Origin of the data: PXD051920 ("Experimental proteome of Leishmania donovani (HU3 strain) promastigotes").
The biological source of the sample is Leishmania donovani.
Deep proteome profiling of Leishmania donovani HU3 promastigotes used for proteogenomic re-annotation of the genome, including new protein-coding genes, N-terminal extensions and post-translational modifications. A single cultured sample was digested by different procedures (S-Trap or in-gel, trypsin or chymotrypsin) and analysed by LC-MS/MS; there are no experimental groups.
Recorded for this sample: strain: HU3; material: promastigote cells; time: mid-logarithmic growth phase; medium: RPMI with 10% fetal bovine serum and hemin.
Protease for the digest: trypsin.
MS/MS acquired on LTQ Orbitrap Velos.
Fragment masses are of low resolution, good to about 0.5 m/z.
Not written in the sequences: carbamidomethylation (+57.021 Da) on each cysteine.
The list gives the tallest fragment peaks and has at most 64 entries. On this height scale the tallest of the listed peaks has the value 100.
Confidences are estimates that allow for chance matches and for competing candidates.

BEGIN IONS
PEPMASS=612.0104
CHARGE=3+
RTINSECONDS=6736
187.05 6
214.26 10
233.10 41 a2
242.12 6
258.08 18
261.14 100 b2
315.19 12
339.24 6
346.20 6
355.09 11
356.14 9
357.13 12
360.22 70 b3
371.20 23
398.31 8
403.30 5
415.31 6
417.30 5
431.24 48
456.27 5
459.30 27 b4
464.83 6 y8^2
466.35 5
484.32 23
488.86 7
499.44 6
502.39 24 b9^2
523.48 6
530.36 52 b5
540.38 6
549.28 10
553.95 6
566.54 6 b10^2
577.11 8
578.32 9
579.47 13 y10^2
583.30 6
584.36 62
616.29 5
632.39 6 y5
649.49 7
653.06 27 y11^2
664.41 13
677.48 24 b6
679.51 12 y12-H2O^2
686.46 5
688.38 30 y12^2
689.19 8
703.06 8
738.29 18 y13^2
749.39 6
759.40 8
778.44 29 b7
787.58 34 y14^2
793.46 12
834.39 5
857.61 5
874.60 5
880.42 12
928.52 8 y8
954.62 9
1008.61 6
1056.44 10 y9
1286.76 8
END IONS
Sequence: LFVVAFTKPQANQQSR
Estimated probability: 0.99
Mods: none; Monoisotopic mass: 1832.9897 Da; Backbone bonds with an ion: 10 of 15; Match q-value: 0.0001; Protein match: Small ribosomal subunit protein eS1 (CGC20_0740, E9BRS2); Order not fixed by the main ion series: L1-F2, N12-R16